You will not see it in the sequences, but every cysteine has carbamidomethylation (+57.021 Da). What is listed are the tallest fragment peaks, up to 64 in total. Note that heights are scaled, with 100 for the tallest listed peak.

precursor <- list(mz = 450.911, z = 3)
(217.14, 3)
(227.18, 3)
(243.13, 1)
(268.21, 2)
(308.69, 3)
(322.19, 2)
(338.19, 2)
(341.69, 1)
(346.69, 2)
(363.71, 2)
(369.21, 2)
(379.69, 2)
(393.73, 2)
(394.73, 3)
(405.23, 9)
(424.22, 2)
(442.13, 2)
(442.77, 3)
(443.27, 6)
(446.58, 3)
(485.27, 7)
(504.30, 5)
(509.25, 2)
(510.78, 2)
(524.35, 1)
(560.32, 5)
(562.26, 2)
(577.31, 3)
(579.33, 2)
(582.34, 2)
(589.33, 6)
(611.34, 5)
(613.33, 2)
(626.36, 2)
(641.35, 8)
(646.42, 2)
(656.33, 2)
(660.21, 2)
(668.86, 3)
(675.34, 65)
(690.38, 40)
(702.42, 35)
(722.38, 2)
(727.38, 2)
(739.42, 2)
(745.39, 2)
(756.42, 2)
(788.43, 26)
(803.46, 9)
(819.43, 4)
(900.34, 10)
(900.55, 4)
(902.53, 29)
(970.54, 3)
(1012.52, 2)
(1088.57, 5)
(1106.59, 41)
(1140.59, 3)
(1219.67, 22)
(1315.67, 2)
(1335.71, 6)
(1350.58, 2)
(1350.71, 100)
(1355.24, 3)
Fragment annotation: 405.23 [y3+ +MVR]; 504.30 [y4+ +V]; 641.35 [y5+ +H]; 485.27 [y7++ +NK[+86.0368]]; 1106.59 [y8+ +H]; 1219.67 [y9+ +L]; 424.22 [b6++]; 217.14 [a2+]; 1350.71 [parent+]
Peptide call: MLHNK[+86.0368]HVMVR (0.85)
Elemental formula: C58H99N19O14S2
Calculated monoisotopic mass: 1349.7060 Da
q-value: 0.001
Taxon: Mus musculus

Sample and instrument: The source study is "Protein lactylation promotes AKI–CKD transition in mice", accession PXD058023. This one is from Mus musculus. The proteins were cleaved with trypsin. The measurements were made on timsTOF Pro. Fragment m/z values are singly charged equivalents where a charge could be assigned, and as recorded otherwise.